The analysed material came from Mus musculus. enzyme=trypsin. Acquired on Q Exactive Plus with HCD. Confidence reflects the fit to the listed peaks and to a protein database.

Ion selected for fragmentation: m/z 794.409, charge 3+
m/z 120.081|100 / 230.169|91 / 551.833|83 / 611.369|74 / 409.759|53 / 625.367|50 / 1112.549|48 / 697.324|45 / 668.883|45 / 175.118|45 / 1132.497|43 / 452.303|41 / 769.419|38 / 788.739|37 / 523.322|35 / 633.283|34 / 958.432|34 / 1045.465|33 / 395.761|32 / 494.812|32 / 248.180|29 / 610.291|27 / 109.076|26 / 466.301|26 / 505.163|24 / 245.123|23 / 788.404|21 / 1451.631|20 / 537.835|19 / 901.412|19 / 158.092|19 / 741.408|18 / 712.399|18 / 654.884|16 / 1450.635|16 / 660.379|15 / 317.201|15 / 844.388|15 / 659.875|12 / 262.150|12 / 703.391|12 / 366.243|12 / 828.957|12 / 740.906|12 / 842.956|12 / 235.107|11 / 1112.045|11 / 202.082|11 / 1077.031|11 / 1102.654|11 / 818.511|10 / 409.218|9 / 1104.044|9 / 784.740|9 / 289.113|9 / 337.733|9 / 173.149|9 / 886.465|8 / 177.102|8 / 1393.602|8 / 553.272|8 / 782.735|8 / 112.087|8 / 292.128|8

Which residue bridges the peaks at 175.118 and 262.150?
The residue matching the gap of 87.032 is serine (S), residue mass 87.032.

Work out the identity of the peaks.
y1+ +R	175.118
y2+ +S	262.150
y3+ +F	409.218
y5+ +GS	553.272
y6+ +G	610.291
y7+ +S	697.324
y8+ +F	844.388
y9+ +G	901.412
y10+ +G	958.432
y11+ +S	1045.465
y12+ +S	1132.497
y15+ +GGF	1393.602
y16+ +G	1450.635
b1+ +[+229.1629]-S	317.201
b2++ +K[+229.1629]	337.733
b3++ +G	366.243
b4+ +S	818.511
b4++	409.759
b5++ +L	466.301
b6++ +G	494.812
b7++ +G	523.322
b8+ +G	1102.654
b8++	551.833
b9++ +F	625.367
b10++ +S	668.883
b11++ +S	712.399
b12++ +G	740.906
b13++ +G	769.419
b14++ +F	842.956
b15++ +S	886.465
y1-NH3+	158.092
y2-NH3+	245.123
b10-H2O++	659.875
b11-H2O++	703.391
precursor-H2O+++	788.404
precursor-NH3+++	788.739
SGG internal	202.082
FS internal	235.107
SSGG internal	289.113
GFS internal	292.128
imm R-NH3	112.087
imm F	120.081
cleaved tag	230.169
b10-H2O++ M+1	660.379
b12++ M+1	741.408
y16+ M+1	1451.631

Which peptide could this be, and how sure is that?
[+229.1629]-SK[+229.1629]GSLGGGFSSGGFSGGSFSR - 0.99

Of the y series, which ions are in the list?
y1, y2, y3, y5, y6, y7, y8, y9, y10, y11, y12, y15 and y16.

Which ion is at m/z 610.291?
The ion y6+ accounts for m/z 610.291: the last 6 residues (GGSFSR), charge 1+.

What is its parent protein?
Keratin, type I cytoskeletal 10 (KRT10, P13645, Homo sapiens), residues 39 to 59.

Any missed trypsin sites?
1 (after K2).